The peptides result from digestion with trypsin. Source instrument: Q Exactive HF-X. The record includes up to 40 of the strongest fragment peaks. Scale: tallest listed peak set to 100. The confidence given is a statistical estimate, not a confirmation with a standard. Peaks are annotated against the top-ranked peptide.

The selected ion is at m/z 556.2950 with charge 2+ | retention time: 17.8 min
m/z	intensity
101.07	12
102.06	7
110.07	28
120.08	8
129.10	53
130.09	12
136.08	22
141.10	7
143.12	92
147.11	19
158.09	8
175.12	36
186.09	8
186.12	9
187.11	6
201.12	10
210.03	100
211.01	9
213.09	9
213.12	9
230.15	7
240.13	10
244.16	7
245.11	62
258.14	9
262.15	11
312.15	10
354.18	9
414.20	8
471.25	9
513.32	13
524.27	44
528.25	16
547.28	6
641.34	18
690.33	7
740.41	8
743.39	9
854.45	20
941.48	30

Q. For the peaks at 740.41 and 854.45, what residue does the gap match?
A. That is a gap of 114.04, so it matches asparagine (N) (residue mass 114.04).

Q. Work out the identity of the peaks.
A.
175.12 → y1+ +R
262.15 → y2+ +S
528.25 → y4+ +HE
641.34 → y5+ +I
740.41 → y6+ +V
854.45 → y7+ +N
941.48 → y8+ +S
258.14 → b2+ +[Carbamidomethyl]-IS
471.25 → b4+ +NV
158.09 → y1-NH3+
240.13 → b2-H2O+
354.18 → b3-H2O+
143.12 → a1+
230.15 → a2+
102.06 → E immonium
110.07 → H immonium

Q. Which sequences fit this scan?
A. [Carbamidomethyl]-ISNVIHESR, very likely, 85%

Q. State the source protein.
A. DExH-box ATP-dependent RNA helicase DExH15 chloroplastic (ISE2, B9DFG3), residues 984 to 992; it is shared, with other genes numbering 3.

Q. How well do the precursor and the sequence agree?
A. Against the calculated m/z of 556.2964, the error is -2.4 ppm.

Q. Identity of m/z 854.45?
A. m/z 854.45: y7+, the last 7 residues (NVIHESR), charge 1+.